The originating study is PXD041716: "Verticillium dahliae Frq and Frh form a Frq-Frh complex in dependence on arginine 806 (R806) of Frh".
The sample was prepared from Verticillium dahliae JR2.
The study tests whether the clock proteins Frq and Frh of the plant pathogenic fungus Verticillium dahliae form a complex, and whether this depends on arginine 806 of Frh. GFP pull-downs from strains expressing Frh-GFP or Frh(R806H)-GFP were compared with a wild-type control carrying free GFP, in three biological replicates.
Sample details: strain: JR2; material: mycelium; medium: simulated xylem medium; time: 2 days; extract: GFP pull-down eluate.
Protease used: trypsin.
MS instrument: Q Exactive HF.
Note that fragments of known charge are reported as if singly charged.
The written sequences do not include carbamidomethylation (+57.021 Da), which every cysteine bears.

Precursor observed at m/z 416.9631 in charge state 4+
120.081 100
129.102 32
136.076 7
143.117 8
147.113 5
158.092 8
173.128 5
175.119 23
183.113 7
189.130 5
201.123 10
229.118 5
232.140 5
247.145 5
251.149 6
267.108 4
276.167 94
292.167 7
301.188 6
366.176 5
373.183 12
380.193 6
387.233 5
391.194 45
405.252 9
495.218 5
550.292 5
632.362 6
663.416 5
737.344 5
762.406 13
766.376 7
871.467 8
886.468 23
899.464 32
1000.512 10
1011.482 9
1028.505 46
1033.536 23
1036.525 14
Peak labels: 175.119 is y_1 +R | 276.167 is y_2 +T | 391.194 is y_3 +D | 766.376 is y_6 +EVF | 292.167 is b_2 +KY | 405.252 is b_3 +I | 762.406 is b_6 +EDL | 899.464 is b_7 +H | 1028.505 is b_8 +E | 158.092 is y_1-NH3 | 373.183 is y_3-H2O | 1011.482 is b_8-NH3 | 737.344 is b_12-NH3^2 | 871.467 is a_7 | 1000.512 is a_8 | 201.123 is int. DL-CO | 229.118 is int. DL | 247.145 is int. VF | 251.149 is int. LH | 267.108 is int. HE | 366.176 is int. DLH | 380.193 is int. LHE | 495.218 is int. EDLH | 120.081 is imm(F) | 136.076 is imm(Y)
Likeliest peptide: KYIEDLHEVFDTR
ID confidence: 99%
Modifications: none | Mass error: +1.6 ppm | Matched intensity: 76% | Cleavages seen: 8 of 12 | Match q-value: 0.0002 | Precursor neutral mass: 1663.823 Da | Residues the ladder does not order: K1-Y2, E4-L6, V9-F10